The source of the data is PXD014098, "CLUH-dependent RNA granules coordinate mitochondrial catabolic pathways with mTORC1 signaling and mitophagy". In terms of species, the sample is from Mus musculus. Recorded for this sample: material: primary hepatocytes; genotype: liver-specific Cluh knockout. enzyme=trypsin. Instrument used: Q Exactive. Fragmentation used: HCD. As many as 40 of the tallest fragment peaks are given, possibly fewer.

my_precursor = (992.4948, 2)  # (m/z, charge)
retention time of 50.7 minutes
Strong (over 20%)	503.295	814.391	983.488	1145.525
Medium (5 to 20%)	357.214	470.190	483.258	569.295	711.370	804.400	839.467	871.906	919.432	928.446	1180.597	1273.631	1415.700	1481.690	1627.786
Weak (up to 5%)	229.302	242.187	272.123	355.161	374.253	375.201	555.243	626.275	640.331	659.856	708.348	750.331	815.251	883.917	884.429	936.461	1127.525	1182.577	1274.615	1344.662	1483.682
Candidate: IKDPDAAKPEDWDERAK (prob. 0.98)
Molecular formula: C86H134N24O30
Error: +2.7 ppm
Explained intensity: 88%
Bond coverage: 11 of 16
From protein: Calreticulin (Calr, P14211)
Position in protein: 208-224
Protein's organism: Mus musculus
Residues the ladder does not order: I1-K2, P4-D5, P9-E10, W12-D13, A16-K17
Assigned peaks:
  814.391 y14 2+
  1145.525 y9
  503.295 y4
  983.488 prec-H2O 2+
  871.906 y15 2+
  839.467 b8
  804.400 y6
  1481.690 b13
  1180.597 b11
  711.370 b7
  1415.700 y12
  1273.631 y10
  569.295 b5
  357.214 b3
  1627.786 y14
  919.432 y7
  483.258 int. PDAAK
  355.161 int. PDAA
  1344.662 y11
  374.253 y3
  708.348 y12 2+
  640.331 b6
  242.187 b2
  883.917 b15 2+
  1127.525 y9-H2O